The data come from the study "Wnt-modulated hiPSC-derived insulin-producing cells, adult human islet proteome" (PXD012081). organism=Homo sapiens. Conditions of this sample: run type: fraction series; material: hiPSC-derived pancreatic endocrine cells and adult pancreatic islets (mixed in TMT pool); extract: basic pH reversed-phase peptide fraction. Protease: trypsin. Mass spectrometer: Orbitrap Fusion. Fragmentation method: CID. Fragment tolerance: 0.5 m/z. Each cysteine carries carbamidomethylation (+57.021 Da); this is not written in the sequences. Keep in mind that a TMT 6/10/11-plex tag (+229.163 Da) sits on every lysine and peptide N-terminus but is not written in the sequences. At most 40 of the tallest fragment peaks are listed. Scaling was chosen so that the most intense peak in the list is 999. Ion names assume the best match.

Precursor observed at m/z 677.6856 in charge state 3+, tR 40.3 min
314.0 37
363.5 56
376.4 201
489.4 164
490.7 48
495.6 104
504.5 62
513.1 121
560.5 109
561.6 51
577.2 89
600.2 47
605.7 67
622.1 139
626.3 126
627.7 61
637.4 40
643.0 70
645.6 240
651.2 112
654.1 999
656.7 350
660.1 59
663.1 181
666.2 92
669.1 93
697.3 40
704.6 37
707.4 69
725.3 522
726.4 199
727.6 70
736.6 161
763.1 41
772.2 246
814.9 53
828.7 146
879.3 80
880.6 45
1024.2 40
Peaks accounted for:
* 314.0 = b4 2+
* 363.5 = b5 2+
* 376.4 = y1
* 489.4 = y2
* 513.1 = b8 2+
* 560.5 = y3
* 561.6 = y3 M+1
* 577.2 = b9 2+
* 626.3 = b4
* 654.1 = y10 2+
* 663.1 = b11 2+
* 725.3 = b5
* 726.4 = b5 M+1
* 736.6 = b12 2+
* 772.2 = b13 2+
* 828.7 = b14 2+ or y13-H2O 2+
Best candidate: AGHMVPSDQGDM[+15.9949]ALK
Match probability: 99%
Mods: oxidation on M12
Explained intensity: 62%
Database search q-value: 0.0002
From protein: Retinoid-inducible serine carboxypeptidase (SCPEP1, Q9HB40)
Location: 429-443
Organism: Homo sapiens
Stretches of unproven order: A1-M4, P6-D8, G10-D11